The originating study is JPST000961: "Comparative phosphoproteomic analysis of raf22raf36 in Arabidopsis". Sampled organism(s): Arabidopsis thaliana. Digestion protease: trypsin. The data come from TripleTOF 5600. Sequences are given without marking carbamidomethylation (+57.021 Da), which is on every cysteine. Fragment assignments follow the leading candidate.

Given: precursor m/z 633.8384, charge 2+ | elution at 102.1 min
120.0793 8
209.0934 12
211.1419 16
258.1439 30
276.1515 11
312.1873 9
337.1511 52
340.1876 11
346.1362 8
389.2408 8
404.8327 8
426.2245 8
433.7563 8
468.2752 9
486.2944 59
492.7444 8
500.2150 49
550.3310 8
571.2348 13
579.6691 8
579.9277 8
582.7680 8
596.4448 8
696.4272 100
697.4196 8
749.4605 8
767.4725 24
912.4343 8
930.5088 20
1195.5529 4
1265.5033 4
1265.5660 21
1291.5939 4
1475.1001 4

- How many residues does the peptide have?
  It has 11 residues.

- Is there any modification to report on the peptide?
  Yep: cyclisation to pyroglutamate on the N-terminus.

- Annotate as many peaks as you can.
  y2 at 276.15, y3 at 389.24, y4 at 486.29, y6 at 696.43, y7 at 767.47, b2 at 209.09, b3 at 337.15, b4 at 500.22, y2-H2O at 258.14, y4-H2O at 468.28, y7-H2O at 749.46, internal-PIE at 340.19

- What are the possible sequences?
  [-17.0265]-QPQYAPLPIEK
Probability correct: 99%
Next best: -

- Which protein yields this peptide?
  ATP synthase subunit alpha, mitochondrial (ATPA, P92549), residues 433 to 443; it is shared, with other genes numbering 6.